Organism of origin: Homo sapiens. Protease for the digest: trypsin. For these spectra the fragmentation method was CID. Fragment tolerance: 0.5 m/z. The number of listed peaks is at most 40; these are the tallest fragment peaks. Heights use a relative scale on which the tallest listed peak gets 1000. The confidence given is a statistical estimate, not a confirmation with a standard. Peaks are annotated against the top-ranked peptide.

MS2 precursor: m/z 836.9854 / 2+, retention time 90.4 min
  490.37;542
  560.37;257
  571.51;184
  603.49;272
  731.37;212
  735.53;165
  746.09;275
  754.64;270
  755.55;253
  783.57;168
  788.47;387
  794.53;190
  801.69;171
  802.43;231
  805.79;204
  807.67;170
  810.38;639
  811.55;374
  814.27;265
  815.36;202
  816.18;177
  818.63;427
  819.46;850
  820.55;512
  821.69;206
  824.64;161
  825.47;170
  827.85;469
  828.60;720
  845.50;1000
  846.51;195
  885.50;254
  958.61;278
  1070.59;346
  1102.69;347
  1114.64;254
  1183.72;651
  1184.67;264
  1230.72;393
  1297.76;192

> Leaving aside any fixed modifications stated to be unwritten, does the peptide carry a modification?
The answer is yes: a TMT 6/10/11-plex tag on K14.

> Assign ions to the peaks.
* 845.50 = y6
* 1183.72 = b12
* 490.37 = y2
* 827.85 = precursor-H2O(2+)
* 788.47 = y5
* 1102.69 = y9
* 1070.59 = b11
* 958.61 = y7
* 603.49 = y3
* 1184.67 = b12 iso1
* 885.50 = b9
* 731.37 = y4
* 846.51 = y6 iso1
* 1297.76 = b13

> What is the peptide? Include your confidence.
VVQMLGSLGGQINK(+229.16)
Probability correct: 99%

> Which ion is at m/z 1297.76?
You are looking at b13 at m/z 1297.76, which corresponds to the first 13 residues (VVQMLGSLGGQIN), charge 1+.

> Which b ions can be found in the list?
b9, b11, b12 and b13.

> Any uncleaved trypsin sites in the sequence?
It has none.